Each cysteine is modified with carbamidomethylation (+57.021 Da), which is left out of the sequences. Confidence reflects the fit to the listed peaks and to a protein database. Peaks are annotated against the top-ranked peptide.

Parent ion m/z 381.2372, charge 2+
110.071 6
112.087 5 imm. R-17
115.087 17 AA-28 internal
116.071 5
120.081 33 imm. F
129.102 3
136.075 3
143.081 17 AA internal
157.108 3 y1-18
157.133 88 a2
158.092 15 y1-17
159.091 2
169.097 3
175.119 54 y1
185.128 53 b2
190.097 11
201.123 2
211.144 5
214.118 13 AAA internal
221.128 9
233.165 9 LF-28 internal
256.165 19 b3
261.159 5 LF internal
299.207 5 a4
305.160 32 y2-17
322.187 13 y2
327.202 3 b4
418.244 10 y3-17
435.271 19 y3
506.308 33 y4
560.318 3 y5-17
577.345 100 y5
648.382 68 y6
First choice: LAAALFR (confidence 0.99)
Modifications: none
Molecular formula: C36H60N10O8
Intensity explained: 93%
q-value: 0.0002
Residues whose order the peaks leave open: none

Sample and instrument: organism=Synechococcus elongatus PCC 7942 = FACHB-805. Experimental condition: strain: PCC 7942; material: isolated thylakoid membranes; genotype: wild type; medium: BG11; treatment: growth light (40 µmol photons m-2 s-1); time: 14 days. Protein cleavage by trypsin. The instrument used was Q Exactive.